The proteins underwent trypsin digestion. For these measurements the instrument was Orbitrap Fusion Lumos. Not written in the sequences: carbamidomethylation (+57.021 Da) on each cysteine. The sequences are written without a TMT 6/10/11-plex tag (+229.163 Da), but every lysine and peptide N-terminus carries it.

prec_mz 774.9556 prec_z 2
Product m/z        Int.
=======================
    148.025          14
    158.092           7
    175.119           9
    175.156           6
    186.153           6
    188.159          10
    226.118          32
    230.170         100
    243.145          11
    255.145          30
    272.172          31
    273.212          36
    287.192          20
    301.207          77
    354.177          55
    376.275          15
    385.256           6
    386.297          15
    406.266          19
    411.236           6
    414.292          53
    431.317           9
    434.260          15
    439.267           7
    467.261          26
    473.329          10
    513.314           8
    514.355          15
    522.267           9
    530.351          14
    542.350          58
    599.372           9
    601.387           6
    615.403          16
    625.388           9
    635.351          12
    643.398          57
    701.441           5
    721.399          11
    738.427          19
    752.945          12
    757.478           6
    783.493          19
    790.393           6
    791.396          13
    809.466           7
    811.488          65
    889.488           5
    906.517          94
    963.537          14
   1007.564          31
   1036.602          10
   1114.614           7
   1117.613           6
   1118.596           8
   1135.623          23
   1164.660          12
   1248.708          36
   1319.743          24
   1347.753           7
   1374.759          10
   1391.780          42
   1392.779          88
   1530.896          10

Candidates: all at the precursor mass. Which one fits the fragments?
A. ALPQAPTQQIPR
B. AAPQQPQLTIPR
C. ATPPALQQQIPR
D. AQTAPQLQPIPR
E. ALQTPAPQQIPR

Select E (ALQTPAPQQIPR). Matching b and y ions: 10 for A, 6 for B, 8 for C, 6 for D and 17 for E.

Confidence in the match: 99%
Peak annotations:
  158.092 y(1)-NH3
  175.119 y(1)
  226.118 internal PQ
  230.170 cleaved tag
  255.145 y(2)-NH3
  272.172 y(2)
  273.212 a(1)
  301.207 b(1)
  354.177 internal PQQ
  385.256 y(3)
  386.297 a(2)
  414.292 b(2)
  467.261 internal PQQI
  513.314 y(4)
  514.355 a(3)
  522.267 internal PAPQQ
  542.350 b(3)
  615.403 a(4)
  625.388 b(4)-H2O
  635.351 internal PAPQQI
  643.398 b(4)
  721.399 y(6)-NH3
  738.427 y(6)
  783.493 a(6)
  809.466 y(7)
  811.488 b(6)
  889.488 y(8)-NH3
  906.517 y(8)
  1007.564 y(9)
  1036.602 b(8)
  1117.613 y(10)-H2O
  1118.596 y(10)-NH3
  1135.623 y(10)
  1164.660 b(9)
  1248.708 y(11)